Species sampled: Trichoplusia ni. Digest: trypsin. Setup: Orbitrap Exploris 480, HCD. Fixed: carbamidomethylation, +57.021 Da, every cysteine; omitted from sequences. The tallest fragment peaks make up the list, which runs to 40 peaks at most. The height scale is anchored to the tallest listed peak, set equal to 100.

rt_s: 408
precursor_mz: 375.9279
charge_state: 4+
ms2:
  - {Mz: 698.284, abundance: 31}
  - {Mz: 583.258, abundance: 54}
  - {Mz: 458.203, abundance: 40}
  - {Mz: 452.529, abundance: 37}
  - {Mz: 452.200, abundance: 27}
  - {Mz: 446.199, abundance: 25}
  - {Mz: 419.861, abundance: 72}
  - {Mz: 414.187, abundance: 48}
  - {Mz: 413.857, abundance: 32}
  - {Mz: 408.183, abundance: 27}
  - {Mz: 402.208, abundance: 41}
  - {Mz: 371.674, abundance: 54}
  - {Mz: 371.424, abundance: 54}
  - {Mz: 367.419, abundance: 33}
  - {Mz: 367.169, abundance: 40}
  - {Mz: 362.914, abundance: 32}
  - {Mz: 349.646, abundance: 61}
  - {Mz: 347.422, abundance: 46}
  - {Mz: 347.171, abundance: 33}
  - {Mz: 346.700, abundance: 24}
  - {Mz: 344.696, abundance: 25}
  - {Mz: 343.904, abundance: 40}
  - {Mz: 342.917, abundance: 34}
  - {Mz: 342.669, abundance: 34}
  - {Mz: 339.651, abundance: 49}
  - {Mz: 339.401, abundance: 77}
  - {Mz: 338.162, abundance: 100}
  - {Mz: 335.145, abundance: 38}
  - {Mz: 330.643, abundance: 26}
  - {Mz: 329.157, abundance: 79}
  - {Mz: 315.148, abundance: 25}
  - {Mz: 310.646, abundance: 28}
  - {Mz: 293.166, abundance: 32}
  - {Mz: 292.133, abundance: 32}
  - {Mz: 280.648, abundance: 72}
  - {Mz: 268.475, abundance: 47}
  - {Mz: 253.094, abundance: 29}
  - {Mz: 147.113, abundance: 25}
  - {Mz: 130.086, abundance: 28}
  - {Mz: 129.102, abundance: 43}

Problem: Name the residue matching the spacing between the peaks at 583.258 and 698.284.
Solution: Difference 115.026, in line with aspartate (D) (residue mass 115.027).

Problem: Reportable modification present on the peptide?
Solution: The answer is no.

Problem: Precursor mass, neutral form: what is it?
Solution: Computed: 1499.682 Da. Method: (m/z − 1.00728) × 4.

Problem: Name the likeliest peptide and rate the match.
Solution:
  DHRSSDDRRNDK (99%)

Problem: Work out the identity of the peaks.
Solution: 129.10 is y1-H2O+ | 130.09 is y1-NH3+ | 147.11 is y1+ | 253.09 is b2+ | 268.48 is y6+++ | 292.13 is b5++ | 344.70 is y5++ | 347.17 is y11++++ | 347.42 is y11++++ M+1 | 349.65 is b6++ | 371.42 is prec-H2O++++ | 371.67 is prec-NH3++++ | 402.21 is y6++ | 413.86 is b10+++ | 446.20 is int. RSSD | 452.20 is b11+++ | 583.26 is b5+ | 698.28 is b6+